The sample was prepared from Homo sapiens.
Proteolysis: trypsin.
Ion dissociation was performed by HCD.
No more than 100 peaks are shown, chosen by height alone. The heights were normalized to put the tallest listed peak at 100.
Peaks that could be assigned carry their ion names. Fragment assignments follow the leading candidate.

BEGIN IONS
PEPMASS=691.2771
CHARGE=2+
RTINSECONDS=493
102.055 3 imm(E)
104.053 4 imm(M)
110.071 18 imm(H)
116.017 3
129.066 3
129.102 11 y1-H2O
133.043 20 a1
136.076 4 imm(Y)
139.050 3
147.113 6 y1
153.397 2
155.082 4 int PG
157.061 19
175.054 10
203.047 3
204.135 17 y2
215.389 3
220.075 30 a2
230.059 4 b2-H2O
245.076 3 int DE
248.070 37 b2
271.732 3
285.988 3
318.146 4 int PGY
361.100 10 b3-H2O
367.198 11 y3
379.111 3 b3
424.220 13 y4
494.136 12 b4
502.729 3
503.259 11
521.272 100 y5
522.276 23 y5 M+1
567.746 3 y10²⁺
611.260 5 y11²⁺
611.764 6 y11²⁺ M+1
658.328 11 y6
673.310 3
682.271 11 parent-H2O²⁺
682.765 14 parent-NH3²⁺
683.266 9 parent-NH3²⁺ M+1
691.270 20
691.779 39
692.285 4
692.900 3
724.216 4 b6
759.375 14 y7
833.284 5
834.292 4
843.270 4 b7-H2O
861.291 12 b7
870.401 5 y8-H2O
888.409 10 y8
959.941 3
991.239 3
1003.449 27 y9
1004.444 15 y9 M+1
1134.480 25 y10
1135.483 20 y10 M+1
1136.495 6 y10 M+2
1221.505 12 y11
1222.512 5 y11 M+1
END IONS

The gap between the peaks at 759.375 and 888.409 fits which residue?
The spacing comes out at 129.034. That corresponds to glutamate (E), residue mass 129.043.

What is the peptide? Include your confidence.
  C(cam)SMDETHPGYGK, 99%